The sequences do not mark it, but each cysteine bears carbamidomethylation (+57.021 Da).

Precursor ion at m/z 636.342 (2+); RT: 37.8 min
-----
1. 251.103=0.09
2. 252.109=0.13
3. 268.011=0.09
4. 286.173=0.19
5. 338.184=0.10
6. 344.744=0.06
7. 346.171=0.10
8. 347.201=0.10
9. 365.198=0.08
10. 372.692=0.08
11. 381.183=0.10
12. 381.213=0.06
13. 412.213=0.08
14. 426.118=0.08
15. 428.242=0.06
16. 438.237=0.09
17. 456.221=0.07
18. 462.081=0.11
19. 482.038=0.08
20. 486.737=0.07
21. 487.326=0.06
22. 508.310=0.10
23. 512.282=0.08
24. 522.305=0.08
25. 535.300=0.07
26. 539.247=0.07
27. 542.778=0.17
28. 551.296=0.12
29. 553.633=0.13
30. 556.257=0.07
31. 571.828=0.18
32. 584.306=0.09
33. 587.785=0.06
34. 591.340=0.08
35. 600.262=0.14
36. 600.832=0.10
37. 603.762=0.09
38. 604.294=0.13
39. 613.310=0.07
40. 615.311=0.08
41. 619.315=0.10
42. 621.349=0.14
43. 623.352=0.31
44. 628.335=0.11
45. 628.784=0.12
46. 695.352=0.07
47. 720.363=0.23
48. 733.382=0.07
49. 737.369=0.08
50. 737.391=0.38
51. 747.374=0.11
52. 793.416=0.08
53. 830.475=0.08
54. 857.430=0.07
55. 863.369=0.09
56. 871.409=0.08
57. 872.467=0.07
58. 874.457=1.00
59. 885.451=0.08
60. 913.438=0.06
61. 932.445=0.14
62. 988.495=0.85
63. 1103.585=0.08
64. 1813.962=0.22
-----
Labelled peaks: 338.184 y2, 522.305 y4, 623.352 y5, 737.391 y6, 874.457 y7, 988.495 y8, 551.296 y9++, 600.832 y10++, 535.300 b5, 720.363 y6-NH3, 857.430 y7-NH3, 542.778 y9-NH3++, 381.213 b4-NH3, 252.109 internal NH, 365.198 internal LNH
ID: AVLNHNTAIYR [99%]
Mods: none; Theoretical neutral mass: 1270.6782 Da; Explained intensity: 45%; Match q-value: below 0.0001; From protein: NADH-cytochrome b5 reductase 1 (cbr1, O74557); Location: 70-80; Measured neutral mass: 1270.669 Da; Residues whose order the peaks leave open: A8-I9, Y10-R11

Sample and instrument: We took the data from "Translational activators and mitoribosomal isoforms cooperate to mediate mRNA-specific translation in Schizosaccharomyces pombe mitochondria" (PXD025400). The origin of the sample is Schizosaccharomyces pombe 927. Experimental condition: material: mitochondria; extract: anti-cMyc immunoprecipitate. Digestion protease: trypsin. The peptides were measured on timsTOF Pro.